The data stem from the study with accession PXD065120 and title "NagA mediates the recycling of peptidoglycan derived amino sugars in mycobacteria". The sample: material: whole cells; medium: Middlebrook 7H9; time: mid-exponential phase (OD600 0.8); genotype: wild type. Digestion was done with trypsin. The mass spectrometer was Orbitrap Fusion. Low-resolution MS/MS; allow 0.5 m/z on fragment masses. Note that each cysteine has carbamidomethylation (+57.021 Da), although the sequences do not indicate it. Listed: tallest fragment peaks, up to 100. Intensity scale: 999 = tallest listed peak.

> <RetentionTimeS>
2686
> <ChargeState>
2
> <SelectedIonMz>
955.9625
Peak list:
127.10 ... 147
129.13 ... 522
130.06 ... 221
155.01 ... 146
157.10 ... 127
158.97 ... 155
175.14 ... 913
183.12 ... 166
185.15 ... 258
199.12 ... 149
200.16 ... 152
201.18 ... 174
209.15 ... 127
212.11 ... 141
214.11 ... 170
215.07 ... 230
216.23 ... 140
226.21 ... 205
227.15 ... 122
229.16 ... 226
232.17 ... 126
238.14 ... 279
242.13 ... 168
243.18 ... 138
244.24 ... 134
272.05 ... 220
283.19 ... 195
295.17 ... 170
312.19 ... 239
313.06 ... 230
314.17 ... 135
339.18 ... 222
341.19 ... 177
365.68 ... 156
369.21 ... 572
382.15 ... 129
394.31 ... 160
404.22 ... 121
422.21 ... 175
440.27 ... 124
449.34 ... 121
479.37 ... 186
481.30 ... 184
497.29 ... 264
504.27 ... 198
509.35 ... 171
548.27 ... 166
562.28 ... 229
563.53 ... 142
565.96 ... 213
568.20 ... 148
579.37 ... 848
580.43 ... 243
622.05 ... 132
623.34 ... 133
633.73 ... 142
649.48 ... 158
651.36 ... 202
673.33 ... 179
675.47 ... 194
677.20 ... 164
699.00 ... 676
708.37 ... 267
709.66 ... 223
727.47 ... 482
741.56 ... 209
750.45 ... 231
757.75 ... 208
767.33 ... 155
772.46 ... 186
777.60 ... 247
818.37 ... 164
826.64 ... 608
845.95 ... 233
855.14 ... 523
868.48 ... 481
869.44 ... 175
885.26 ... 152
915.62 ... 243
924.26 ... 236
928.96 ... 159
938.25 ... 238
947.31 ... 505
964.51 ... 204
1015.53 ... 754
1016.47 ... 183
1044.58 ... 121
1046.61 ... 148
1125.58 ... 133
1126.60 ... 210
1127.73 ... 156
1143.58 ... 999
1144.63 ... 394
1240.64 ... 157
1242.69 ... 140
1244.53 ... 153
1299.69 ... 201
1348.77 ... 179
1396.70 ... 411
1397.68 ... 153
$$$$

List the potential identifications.
TTGPTGPGVQFCEPIGHR, probability 99%

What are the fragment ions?
y1-18 at 157.10, y1 or a2 at 175.14, b2-18 at 185.15, a3 at 232.17, b3-18 at 242.13, y2-17 at 295.17, y2 at 312.19, b4-18 at 339.18, y3 at 369.21, b5-18 at 440.27, b6-18 at 497.29, y5-17 at 562.28, y5 at 579.37, y5 isotope at 580.43, y10^2 at 622.05, b8-18 at 651.36, y12^2 at 699.00, y6 at 708.37, y13^2 at 727.47, b9-18 at 750.45, y15^2 at 826.64, y16^2 at 855.14, y7 at 868.48, y7 isotope at 869.44, prec-18^2 at 947.31, y8 at 1015.53, y8 isotope at 1016.47, y9-18 at 1125.58, y9 at 1143.58, y9 isotope at 1144.63, y10 at 1242.69, y11 at 1299.69, y12 at 1396.70, y12 isotope at 1397.68

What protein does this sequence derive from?
Phosphoribosylglycinamide formyltransferase 2 Purt (purT, I7F6L3), residues 296 to 313.

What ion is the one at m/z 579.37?
m/z 579.37 represents y5, namely the last 5 residues (PIGHR), charge 1+.

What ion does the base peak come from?
The ion observed at m/z 1143.58 is y9. It represents the last 9 residues (QFCEPIGHR), charge 1+.

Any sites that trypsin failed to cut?
The peptide contains none.